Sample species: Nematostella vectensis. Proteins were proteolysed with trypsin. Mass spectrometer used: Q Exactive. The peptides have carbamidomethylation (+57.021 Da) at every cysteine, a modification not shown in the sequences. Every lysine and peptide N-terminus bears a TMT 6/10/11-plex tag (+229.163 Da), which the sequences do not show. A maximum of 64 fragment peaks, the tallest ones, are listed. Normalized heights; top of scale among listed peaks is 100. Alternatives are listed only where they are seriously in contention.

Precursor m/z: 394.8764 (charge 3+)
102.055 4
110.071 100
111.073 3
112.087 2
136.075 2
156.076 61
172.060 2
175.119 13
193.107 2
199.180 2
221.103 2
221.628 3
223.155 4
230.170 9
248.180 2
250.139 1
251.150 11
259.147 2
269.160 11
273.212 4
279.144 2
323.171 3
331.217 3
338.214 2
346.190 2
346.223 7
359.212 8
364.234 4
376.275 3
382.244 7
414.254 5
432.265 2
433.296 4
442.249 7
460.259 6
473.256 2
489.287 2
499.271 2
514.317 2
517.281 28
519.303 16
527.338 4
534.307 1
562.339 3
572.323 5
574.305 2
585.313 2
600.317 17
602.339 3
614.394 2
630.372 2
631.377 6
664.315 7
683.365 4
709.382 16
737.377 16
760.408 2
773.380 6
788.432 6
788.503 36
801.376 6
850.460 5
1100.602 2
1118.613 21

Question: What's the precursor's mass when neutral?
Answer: 1181.607 Da. Working: subtract the proton mass 1.00728 from the m/z, then multiply by 3.

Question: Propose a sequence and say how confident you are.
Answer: ETGM(ox)HLIH
How sure: confident
Not ruled out: nothing close

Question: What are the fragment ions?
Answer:
  102.055 immonium E
  110.071 immonium H
  111.073 immonium H iso1
  156.076 y1
  230.170 intact tag
  251.150 y2-H2O
  269.160 y2
  331.217 a1
  359.212 b1
  364.234 y3-H2O
  382.244 y3
  432.265 a2
  442.249 b2-H2O
  460.259 b2
  489.287 a3
  499.271 b3-H2O
  517.281 b3
  519.303 y4
  600.317 b4-CH4SO
  602.339 y5-CH4SO
  664.315 b4
  737.377 b5-CH4SO
  760.408 y7-CH4SO
  773.380 a5
  801.376 b5
  850.460 b6-CH4SO

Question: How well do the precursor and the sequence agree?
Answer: The calculated m/z is 394.8761, so the error is +0.7 ppm.

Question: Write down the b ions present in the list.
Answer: b1, b2, b3, b4 and b5.